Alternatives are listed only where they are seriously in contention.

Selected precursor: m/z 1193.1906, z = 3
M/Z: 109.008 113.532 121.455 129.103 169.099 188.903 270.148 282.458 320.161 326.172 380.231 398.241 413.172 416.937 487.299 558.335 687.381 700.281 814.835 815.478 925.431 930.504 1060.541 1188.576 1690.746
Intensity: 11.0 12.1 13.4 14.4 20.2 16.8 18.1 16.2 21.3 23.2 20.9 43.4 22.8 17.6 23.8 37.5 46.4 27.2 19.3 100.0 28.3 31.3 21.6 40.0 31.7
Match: KPATPAEDDEDDDIDLFGSDNEEEDKEAAQLR
Reliability: 90%
Modifications: none | Theoretical neutral mass: 3576.5500 Da | Intensity explained: 63% | Cleavages seen: 9 of 31 | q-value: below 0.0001 | Protein match: Elongation factor 1-delta (EEF1D, P29692) | Protein positions: 144-175 | Organism: Homo sapiens
Ions assigned: 815.478 y7, 687.381 y6, 398.241 b4, 558.335 y5, 1690.746 y15, 930.504 y8, 925.431 b9, 700.281 b13^2, 487.299 y4, 380.231 b4-18, 169.099 internal PA, 270.148 internal PAT

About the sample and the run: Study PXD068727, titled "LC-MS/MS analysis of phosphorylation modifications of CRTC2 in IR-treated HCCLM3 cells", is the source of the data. Organism: Homo sapiens. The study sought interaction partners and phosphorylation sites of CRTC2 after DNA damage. Sample conditions: strain: HCCLM3; material: cells; treatment: ionizing irradiation; extract: CRTC2 pull-down, tryptic digest. Proteolysis was carried out with trypsin. MS/MS on Orbitrap Eclipse, fragmentation by HCD.